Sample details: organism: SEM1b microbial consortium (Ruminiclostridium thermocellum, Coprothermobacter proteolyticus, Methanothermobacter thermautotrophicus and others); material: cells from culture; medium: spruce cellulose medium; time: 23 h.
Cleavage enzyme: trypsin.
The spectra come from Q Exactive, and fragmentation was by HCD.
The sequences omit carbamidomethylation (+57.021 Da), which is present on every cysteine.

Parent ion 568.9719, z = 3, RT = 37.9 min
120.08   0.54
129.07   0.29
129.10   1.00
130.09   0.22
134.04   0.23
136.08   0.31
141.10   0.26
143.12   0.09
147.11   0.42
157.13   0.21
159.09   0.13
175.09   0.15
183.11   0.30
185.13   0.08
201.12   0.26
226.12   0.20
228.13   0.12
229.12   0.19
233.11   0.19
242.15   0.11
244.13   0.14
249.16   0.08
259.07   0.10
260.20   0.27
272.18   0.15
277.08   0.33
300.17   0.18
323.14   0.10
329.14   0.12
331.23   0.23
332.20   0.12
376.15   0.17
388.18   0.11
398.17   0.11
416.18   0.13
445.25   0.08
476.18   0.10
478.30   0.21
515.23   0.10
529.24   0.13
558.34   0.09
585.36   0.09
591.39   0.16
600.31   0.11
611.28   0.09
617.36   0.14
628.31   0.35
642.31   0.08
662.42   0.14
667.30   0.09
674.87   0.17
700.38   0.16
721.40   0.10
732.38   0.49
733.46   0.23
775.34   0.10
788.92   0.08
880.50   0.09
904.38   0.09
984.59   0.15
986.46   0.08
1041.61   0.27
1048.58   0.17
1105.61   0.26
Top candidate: GAIDDKGPAM(ox)AALFALK
ID confidence: 0.99
Runners-up: none close
Mods: oxidation on M10
Molecular formula: C76H125N19O23S
Theoretical neutral mass: 1703.8916 Da
Bond coverage: 14 of 16
Source protein: Putative dipeptidase YtjP (ytjP, F4LVV1)
Position in protein: 111-127
Protein's organism: Tepidanaerobacter acetatoxydans
Matched peaks:
- imm(F), 120.08
- b2, 129.07
- y1-H2O, 129.10
- y1-NH3, 130.09
- y1, 147.11
- int. GPA, 226.12
- b3, 242.15
- y2, 260.20
- y3, 331.23
- int. ALF, 332.20
- int. DDKG, 416.18
- y4, 478.30
- y12-CH4SO(2+), 585.36
- y5, 591.39
- y12(2+), 617.36
- y6, 662.42
- y13(2+), 674.87
- y14-CH4SO(2+), 700.38
- y14(2+), 732.38
- y7, 733.46
- y15(2+), 788.92
- y8, 880.50
- y10-CH4SO, 984.59
- y11-CH4SO, 1041.61
- y10, 1048.58
- y11, 1105.61